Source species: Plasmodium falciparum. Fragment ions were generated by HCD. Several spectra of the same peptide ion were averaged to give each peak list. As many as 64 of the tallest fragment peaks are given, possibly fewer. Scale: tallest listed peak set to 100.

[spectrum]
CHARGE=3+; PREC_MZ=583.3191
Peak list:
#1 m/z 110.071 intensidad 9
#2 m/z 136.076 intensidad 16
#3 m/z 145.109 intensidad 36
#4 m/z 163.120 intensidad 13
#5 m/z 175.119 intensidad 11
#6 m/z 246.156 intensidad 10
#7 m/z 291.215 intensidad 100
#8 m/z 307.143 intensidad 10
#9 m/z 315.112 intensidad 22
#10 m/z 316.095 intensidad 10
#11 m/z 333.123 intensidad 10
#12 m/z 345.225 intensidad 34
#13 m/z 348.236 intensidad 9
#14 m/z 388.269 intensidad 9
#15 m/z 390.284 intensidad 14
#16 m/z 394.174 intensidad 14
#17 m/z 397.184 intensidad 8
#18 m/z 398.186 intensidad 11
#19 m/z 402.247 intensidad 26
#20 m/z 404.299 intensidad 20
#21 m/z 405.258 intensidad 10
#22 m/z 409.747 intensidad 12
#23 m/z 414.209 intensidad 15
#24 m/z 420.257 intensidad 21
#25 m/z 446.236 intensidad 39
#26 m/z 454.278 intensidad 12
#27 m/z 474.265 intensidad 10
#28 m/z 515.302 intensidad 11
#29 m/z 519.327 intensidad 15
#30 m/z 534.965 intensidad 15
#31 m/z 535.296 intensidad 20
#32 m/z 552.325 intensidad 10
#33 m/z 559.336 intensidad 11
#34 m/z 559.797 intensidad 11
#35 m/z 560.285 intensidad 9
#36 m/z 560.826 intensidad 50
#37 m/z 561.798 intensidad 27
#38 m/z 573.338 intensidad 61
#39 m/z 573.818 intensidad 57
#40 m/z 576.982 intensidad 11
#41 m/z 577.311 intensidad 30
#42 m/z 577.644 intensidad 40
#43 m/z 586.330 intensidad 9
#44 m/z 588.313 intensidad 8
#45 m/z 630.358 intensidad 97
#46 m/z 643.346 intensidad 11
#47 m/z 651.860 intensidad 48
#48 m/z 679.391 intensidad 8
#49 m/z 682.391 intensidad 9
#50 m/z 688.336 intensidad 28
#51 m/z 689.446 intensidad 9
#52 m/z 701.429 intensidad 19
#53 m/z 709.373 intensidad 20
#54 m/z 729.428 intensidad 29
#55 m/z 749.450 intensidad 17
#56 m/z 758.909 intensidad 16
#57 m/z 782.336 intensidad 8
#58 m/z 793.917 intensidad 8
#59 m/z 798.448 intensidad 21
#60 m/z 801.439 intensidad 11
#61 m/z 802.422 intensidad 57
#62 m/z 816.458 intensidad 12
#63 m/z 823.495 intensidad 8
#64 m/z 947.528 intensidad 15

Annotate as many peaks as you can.
291.215 [y1 +K(itraq4)]; 420.257 [y2 +E]; 689.446 [y4 +LR]; 345.225 [y4^2]; 409.747 [y5^2 +E]; 947.528 [y6 +E]; 474.265 [y6^2]; 651.860 [y9^2 +NQI]; 709.373 [y10^2 +D]; 758.909 [y11^2 +V]; 446.236 [b3 +(itraq4)-SVD]; 560.285 [b4 +N]; 688.336 [b5 +Q]; 402.247 [y2-H2O]; 559.336 [y3-NH3]; 586.330 [y8-NH3^2]; 643.346 [y9-NH3^2]; 577.311 [precursor-H2O^3]; 577.644 [precursor-NH3^3]; 145.109 [tag ion]

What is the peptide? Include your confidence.
(itraq4)-SVDNQIEELREK(itraq4)
Certainty: very high

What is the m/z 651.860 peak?
The signal at m/z 651.860 corresponds to y9^2, namely the last 9 residues (NQIEELREK), charge 2+.

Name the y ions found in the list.
y1, y2, y4, y5, y6, y9, y10 and y11.

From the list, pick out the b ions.
b3, b4 and b5.